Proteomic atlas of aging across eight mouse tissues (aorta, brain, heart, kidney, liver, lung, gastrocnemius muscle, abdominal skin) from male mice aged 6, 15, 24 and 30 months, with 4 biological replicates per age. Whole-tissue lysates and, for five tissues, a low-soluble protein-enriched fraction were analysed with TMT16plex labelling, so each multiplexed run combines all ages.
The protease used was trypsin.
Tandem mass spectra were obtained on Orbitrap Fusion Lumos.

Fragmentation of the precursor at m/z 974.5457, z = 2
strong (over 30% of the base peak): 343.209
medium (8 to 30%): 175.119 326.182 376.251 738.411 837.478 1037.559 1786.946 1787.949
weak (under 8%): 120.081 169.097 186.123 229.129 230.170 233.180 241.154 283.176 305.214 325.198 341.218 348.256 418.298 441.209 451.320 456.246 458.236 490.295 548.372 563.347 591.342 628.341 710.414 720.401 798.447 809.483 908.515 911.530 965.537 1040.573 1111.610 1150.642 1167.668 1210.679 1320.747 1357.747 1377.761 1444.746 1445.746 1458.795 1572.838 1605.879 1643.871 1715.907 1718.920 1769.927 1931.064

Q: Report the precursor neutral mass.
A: With 1.00728 as the proton mass, (m/z − 1.00728) × 2 = 1947.077 Da.

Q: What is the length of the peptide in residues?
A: A total of 15 residues.

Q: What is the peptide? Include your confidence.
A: (tmtpro)-ANTFVAELK(ac)GLDPAR
P(correct): 90%

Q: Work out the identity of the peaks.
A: 343.209 is y3, 175.119 is y1, 376.251 is b1, 837.478 is b5, 738.411 is b4, 1037.559 is b7, 326.182 is y3-17, 591.342 is b3, 1111.610 is y10, 490.295 is b2, 911.530 is y8, 908.515 is b6, 305.214 is cleaved tag, 1605.879 is b12, 1572.838 is y14, 1150.642 is b8, 1210.679 is y11, 348.256 is a1, 1357.747 is y12, 325.198 is y3-18, 710.414 is a4, 1458.795 is y13, 1320.747 is b9, 1040.573 is y9, 563.347 is a3, 628.341 is y6, 441.209 is y4-17, 798.447 is y7, 809.483 is a5, 169.097 is int(PA), 458.236 is y4, 720.401 is b4-18, 229.129 is y2-17, 456.246 is int(K(ac)GLD), 1377.761 is b10, 120.081 is imm F, 341.218 is int(LK(ac)G), 965.537 is prec-18(2+)

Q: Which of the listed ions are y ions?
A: y1, y3, y4, y6, y7, y8, y9, y10, y11, y12, y13 and y14.